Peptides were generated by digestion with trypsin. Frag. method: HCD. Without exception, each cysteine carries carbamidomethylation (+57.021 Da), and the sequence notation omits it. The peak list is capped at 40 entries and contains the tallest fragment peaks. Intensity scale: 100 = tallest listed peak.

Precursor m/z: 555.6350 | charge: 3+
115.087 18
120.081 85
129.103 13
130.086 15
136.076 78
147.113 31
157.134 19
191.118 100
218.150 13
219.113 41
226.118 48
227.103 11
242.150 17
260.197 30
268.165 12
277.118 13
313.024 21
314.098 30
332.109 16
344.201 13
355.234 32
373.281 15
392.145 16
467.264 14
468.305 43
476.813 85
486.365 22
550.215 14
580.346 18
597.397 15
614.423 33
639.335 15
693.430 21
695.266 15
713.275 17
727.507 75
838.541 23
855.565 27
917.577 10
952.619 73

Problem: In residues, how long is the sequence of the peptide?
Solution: Number of residues: 14.

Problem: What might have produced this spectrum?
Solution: {"AFEDSYPQLQLIIK": "confident, 99%"}

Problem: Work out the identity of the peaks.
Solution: 120.08 imm. F, 129.10 y1-H2O, 130.09 y1-NH3, 136.08 imm. Y, 147.11 y1, 191.12 a2, 219.11 b2, 226.12 PQ internal, 242.15 QL internal, 260.20 y2, 277.12 FE internal, 314.10 EDS-H2O internal, 332.11 EDS internal, 355.23 LQL internal, 373.28 y3, 392.15 FED internal, 467.26 PQLQ internal, 476.81 y8++, 486.37 y4, 550.22 b5, 580.35 PQLQL internal, 597.40 y5-NH3, 614.42 y5, 693.43 PQLQLI internal, 695.27 b6-H2O, 713.28 b6, 727.51 y6, 838.54 y7-NH3, 855.57 y7, 952.62 y8

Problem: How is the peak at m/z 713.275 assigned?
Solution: m/z 713.275 is b6: the first 6 residues (AFEDSY), charge 1+.

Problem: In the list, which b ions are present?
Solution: b2, b5 and b6.

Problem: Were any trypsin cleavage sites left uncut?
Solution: None were missed.

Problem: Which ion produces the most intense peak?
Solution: The ion at m/z 191.118 is a2, corresponding to the first 2 residues (AF), charge 1+, minus CO.